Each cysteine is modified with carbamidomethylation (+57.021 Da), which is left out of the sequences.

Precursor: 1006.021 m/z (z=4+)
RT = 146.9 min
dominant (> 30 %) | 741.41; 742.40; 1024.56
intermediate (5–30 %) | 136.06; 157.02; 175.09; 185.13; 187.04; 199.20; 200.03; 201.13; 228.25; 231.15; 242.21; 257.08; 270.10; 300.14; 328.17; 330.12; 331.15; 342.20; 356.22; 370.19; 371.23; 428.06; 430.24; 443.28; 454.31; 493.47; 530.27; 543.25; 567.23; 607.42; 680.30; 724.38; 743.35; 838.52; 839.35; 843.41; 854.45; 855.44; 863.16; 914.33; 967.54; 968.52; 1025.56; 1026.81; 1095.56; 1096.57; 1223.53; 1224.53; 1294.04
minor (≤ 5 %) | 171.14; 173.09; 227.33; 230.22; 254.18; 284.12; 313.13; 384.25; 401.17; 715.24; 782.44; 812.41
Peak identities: 175.09 is y1, 430.24 is y4, 543.25 is y5, 741.41 is y7, 371.23 is y7++, 854.45 is y8, 967.54 is y9, 1024.56 is y10, 1095.56 is y11, 231.15 is b2, 330.12 is b3, 443.28 is b4, 530.27 is b5, 715.24 is b7, 843.41 is b8, 914.33 is b9, 157.02 is y1-H2O, 270.10 is y2-H2O, 342.20 is y3-NH3, 724.38 is y7-NH3, 742.40 is y7 13C, 855.44 is y8 13C, 968.52 is y9 13C, 1025.56 is y10 13C
First choice: TEVLSGQQAACEM(ox)AALDEVGHVMAAIVGAAGLLPTLAAIR, possible / TEVLSGQQAACEMAALDEVGHVM(ox)AAIVGAAGLLPTLAAIR, unlikely
Too few site-determining ions to place the modification firmly.
Neutral mass: 4020.055 Da

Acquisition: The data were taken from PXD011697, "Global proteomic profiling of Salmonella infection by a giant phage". Organism(s): Salmonella phage SPN3US. Conditions of this sample: material: cells; medium: M9CA medium with glucose. The peptides come from proteins digested with trypsin. Mass spectrometer: Orbitrap Fusion Lumos. MS2 resolution: low (0.5 m/z tolerance).